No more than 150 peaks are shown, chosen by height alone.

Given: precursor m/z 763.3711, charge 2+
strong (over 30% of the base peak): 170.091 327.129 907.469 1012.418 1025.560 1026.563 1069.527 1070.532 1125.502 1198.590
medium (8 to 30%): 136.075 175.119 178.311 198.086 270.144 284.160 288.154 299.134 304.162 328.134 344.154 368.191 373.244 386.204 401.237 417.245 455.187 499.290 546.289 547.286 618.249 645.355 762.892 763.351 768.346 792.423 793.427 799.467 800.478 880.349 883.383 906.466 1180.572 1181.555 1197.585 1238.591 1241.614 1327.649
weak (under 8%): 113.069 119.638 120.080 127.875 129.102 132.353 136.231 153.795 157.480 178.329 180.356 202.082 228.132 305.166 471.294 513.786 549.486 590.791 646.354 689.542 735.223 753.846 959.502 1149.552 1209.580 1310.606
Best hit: SSLIIEDDYDLSR
Confidence: high, 99%
Modifications: none | Precursor mass error: -2.0 ppm | Share of listed intensity explained: 17% | Bond coverage: 6 of 12 | Neutral mass: 1524.728 Da | Order taken from the database: S1-L3, D8-S12
Fragment annotation:
- y1+, 175.119
- y6+, 768.346
- y7+, 883.383
- y8+, 1012.418
- y9+, 1125.502
- y10+, 1238.591
- b3+, 288.154
- b4+, 401.237
- b3-H2O+, 270.144
- a4+, 373.244
- imm. Y, 136.075

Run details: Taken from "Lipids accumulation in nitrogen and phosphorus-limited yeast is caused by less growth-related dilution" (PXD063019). The study covers Yarrowia lipolytica and Rhodotorula toruloides. The proteins underwent trypsin digestion. MS2 fragmentation method: HCD.